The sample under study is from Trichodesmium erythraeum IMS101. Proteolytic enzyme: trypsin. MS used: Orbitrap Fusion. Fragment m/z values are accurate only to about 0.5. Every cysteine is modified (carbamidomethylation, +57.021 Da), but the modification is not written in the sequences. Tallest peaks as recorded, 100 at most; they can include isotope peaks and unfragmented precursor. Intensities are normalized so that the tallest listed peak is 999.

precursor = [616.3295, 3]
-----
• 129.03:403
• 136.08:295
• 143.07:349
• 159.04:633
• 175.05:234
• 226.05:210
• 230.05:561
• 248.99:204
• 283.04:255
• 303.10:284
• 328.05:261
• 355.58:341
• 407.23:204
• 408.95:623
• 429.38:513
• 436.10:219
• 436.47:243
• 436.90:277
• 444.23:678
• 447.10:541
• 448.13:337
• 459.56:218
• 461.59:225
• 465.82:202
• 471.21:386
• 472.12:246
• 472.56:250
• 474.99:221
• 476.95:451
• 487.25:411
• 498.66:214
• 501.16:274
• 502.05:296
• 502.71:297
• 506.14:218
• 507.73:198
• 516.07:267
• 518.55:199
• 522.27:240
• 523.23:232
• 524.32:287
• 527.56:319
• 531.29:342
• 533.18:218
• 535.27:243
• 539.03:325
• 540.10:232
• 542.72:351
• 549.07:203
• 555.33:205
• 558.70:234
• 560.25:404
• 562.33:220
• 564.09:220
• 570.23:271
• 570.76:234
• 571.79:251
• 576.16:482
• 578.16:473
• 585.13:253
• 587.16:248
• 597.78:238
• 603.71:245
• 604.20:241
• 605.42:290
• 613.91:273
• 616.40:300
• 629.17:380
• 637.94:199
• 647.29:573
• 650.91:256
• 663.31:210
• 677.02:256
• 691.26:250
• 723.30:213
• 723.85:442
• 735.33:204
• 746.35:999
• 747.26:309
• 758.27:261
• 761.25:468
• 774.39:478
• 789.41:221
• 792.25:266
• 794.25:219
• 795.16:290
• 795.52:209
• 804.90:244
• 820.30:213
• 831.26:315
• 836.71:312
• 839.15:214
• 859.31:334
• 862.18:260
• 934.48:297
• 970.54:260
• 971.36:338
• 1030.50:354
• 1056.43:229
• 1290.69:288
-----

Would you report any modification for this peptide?
None.

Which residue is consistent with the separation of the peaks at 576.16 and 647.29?
The observed gap, 71.13, agrees with the residue mass of alanine (A), 71.04.

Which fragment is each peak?
y4 447.10, y5 +E 576.16, y6 +A 647.29, y7 +V 746.35, y8 +I 859.31, y10^2 +TT 531.29, y12 +DN 1290.69, b4 429.38, b8^2 444.23, y1-18 129.03, y7 13C 747.26

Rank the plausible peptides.
1. ITITKDNTTIVAEGNEK (0.99)

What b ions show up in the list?
b4 and b8.

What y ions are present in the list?
y4, y5, y6, y7, y8, y10 and y12.

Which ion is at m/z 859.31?
m/z 859.31 is y8: the last 8 residues (IVAEGNEK), charge 1+.

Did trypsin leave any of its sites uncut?
1 in total, after K5.